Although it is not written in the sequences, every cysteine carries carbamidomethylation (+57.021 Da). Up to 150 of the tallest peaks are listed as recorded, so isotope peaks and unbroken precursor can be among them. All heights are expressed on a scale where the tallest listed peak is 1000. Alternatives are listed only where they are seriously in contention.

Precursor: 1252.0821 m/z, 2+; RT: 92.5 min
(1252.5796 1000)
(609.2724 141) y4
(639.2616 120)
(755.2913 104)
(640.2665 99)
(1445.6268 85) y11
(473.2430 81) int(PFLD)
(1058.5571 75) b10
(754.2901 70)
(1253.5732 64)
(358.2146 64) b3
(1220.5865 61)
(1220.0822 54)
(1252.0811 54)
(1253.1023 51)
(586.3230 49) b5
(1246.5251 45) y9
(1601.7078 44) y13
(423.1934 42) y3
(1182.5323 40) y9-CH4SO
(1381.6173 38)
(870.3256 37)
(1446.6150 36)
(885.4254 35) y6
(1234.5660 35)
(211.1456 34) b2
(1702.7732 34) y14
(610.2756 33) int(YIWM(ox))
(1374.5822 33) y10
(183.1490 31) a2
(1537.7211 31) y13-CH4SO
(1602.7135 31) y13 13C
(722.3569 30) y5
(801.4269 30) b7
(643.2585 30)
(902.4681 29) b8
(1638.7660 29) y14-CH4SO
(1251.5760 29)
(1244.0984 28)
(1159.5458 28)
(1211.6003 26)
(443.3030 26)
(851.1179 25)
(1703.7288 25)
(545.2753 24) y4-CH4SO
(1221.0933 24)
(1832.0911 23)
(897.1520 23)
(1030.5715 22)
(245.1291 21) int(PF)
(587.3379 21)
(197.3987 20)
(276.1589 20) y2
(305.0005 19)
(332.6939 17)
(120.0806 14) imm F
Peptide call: LPFLDSQTGVAQSNCYIWM(ox)EK
ID confidence: almost certain, 99%
Calculated monoisotopic mass: 2502.1559 Da | Precursor error: -2.5 ppm | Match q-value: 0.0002 | Source protein: Zinc finger protein ubi-d4 (DPF2, Q92785) | Location: 39-59 | Organism: Homo sapiens | Observed mass: 2502.150 Da | Order not shown by the fragments: L1-P2, L4-D5, S6-Q7, G9-V10, S13-C15, E20-K21

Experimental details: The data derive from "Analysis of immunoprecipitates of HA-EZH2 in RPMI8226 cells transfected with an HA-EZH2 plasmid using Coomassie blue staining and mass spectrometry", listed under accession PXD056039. The specimen is from Homo sapiens. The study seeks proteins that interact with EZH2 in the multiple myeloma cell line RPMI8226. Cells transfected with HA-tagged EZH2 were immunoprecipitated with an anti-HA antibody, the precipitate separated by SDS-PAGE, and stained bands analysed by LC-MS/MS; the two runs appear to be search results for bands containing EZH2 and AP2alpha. Sample details: strain: RPMI8226; material: myeloma cell line immunoprecipitate; genotype: transfected with HA-EZH2 plasmid; treatment: anti-HA immunoprecipitation (bait HA-EZH2); extract: anti-HA immunoprecipitate, SDS-PAGE gel band, trypsin digest. Protease: trypsin. Instrument: LTQ Orbitrap (fragmentation by HCD).